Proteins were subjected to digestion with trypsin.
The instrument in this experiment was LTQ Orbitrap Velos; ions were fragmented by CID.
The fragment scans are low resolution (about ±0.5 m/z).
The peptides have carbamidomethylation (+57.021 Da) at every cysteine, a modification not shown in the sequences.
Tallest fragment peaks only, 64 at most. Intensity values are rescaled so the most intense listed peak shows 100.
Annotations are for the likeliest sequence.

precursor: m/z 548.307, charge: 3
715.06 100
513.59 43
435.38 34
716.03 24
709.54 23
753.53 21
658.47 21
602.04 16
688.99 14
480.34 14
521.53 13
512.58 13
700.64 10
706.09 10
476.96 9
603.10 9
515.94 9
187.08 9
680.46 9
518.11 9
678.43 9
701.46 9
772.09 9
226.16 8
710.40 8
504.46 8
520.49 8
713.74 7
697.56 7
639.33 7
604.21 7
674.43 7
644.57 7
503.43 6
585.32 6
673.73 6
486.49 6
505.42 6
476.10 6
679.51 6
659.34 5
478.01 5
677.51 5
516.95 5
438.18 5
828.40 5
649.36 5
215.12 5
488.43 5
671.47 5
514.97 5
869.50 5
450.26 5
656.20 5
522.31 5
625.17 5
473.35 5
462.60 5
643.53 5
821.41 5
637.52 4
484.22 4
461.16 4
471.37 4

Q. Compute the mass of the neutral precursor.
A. Take the m/z, subtract 1.00728, multiply what remains by 3, and you get 1641.899 Da.

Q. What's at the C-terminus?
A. It is lysine (K).

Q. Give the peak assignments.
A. {"226.16": "y2", "438.18": "y4", "585.32": "y5", "602.04": "y10++", "658.47": "y11++", "715.06": "y12++", "476.96": "y12+++", "215.12": "b2", "435.38": "b11+++", "709.54": "b12++", "680.46": "y6-H2O", "706.09": "y12-H2O++", "700.64": "b12-H2O++", "187.08": "a2"}

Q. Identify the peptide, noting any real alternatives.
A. TIIIHHETIFPDAK(+8.01) - 99%